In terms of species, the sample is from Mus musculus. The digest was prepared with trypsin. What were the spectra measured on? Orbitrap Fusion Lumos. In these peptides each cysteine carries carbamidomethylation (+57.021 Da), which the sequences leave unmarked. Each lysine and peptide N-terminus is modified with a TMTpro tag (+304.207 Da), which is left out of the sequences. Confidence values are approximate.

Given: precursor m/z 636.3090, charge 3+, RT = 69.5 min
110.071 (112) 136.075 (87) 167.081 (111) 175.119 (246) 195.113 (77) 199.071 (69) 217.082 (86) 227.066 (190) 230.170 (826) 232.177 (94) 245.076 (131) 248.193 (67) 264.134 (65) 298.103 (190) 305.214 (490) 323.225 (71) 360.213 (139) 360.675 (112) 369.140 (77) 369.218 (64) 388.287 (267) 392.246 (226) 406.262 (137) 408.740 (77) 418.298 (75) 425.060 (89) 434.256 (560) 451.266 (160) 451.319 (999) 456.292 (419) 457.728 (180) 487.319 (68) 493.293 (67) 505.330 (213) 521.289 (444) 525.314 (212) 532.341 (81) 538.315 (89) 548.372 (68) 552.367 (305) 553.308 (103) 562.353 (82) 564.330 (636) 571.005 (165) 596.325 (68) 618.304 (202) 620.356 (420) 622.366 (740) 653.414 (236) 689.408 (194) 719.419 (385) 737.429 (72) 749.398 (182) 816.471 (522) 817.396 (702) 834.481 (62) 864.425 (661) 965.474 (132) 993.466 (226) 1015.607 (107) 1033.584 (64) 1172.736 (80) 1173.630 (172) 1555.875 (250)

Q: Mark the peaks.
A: y1 = 175.119, y4 = 456.292, y6^2 = 360.675, y7 = 817.396, y8^2 = 457.728, b1 = 392.246, b2 = 505.330, b3 = 620.356, b4 = 749.398, b5 = 864.425, b6 = 993.466, y5-98 = 525.314, y6-98 = 622.366, y7-98 = 719.419, y7-98^2 = 360.213, y8-98 = 816.471, y8-98^2 = 408.740, b2-18 = 487.319, a6 = 965.474, whole tag = 305.214

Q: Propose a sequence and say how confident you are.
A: SLDEDEPPPS(ph)PLAR (prob. 99%)

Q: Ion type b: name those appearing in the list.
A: b1, b2, b3, b4, b5 and b6.